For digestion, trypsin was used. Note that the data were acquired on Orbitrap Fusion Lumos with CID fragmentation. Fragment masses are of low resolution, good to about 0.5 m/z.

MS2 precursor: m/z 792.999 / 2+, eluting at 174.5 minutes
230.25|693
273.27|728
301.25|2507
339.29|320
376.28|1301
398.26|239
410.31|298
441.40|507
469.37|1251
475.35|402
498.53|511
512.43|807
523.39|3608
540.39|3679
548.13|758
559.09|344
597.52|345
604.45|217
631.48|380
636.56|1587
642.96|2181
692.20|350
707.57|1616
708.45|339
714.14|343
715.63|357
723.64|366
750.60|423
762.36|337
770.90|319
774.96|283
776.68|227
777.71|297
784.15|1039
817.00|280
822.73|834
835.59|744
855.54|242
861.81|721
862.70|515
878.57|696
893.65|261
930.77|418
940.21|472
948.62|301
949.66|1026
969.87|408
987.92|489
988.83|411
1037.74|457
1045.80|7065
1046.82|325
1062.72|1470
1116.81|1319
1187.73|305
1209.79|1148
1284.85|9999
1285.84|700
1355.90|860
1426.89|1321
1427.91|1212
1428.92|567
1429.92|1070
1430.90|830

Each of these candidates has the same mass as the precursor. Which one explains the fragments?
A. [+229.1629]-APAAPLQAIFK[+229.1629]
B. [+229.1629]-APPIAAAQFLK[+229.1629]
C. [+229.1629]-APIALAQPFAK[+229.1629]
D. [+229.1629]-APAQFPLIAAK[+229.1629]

Final answer: A, [+229.1629]-APAAPLQAIFK[+229.1629]. Match counts for b and y ions: 21 for A, 11 for B, 8 for C and 13 for D.

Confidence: very high, 99%
Matched peaks: {"1284.85": "y10", "1045.80": "y7", "540.39": "b4", "523.39": "y2", "301.25": "b1", "642.96": "y10^2", "707.57": "y4", "636.56": "y3", "1062.72": "b9", "1116.81": "y8", "376.28": "y1", "469.37": "b3", "1209.79": "b10", "784.15": "precursor-18^2", "949.66": "b8", "512.43": "a4", "835.59": "y5", "273.27": "a1", "1285.84": "y10+i", "878.57": "b7", "441.40": "a3", "750.60": "b6", "559.09": "y8^2", "708.45": "y4+i", "1046.82": "y7+i", "1187.73": "y9", "948.62": "y6", "398.26": "b2"}